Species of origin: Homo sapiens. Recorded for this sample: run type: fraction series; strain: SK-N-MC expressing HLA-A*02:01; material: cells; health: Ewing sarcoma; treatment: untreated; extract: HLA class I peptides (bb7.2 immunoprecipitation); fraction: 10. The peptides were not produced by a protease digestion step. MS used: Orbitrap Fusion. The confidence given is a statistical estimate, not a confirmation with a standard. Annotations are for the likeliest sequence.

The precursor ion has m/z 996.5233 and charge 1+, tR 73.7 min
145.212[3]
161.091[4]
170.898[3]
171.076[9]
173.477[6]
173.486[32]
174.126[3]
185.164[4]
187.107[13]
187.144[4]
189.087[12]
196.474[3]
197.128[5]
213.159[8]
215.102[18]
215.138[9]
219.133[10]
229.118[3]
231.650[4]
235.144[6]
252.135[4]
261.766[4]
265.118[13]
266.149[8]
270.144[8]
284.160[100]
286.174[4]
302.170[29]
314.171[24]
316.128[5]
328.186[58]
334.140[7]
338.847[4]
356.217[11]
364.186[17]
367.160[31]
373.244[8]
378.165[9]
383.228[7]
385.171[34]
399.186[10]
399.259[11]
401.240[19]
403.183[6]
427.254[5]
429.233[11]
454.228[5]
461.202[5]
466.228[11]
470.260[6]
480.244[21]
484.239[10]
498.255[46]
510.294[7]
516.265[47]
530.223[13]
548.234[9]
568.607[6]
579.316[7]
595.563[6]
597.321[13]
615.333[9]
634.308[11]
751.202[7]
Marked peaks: 219.133 y2 | 189.087 b2 | 302.170 b3 | 401.240 b4 | 516.265 b5 | 615.333 b6 | 364.186 y3-H2O | 383.228 b4-H2O | 498.255 b5-H2O | 597.321 b6-H2O | 161.091 a2 | 373.244 a4 | 314.171 internal VDV | 328.186 internal IVD | 378.165 internal DVY | 427.254 internal IVDV | 429.233 internal TIVD
Best match: STIVDVYTV, probability 0.98
PTMs: none
Molecular formula: C45H73N9O16
Calculated mass: 995.5175 Da
Matched intensity: 39%
Bonds covered: 6 of 8
Source protein: Meiosis-specific with OB domain-containing protein (MEIOB, Q8N635)
Protein's organism: Homo sapiens